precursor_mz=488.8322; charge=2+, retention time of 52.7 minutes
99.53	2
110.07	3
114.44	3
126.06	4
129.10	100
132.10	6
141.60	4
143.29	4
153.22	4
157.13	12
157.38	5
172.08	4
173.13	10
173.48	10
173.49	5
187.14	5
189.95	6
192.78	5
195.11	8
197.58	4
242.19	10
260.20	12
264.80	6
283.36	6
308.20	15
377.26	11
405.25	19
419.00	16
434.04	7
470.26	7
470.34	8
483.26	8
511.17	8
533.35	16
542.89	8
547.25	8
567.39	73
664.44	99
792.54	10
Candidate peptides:
1) ALKPPPIKL (prob. 99%)
Bond coverage: 6 of 8
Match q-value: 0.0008
Source protein: X-ray repair cross-complementing protein 6 (XRCC6, P12956)
Taxon: Homo sapiens
Precursor neutral mass: 975.650 Da
Order not shown by the fragments: A1-L2, P6-I7
What each peak is:
132.10 → y1
157.13 → a2
242.19 → y2-H2O
260.20 → y2
308.20 → internal PPI
405.25 → internal PPPI
470.34 → y4
533.35 → internal PPPIK
567.39 → y5
664.44 → y6
792.54 → y7

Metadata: Sample: Homo sapiens. Sample details: run type: fraction series; strain: SK-N-MC expressing HLA-A*02:01; material: cells; health: Ewing sarcoma; treatment: untreated; extract: HLA class I peptides (bb7.2 immunoprecipitation); fraction: 1. Peptides analyzed as is, no protease digest. Instrument = Orbitrap Fusion.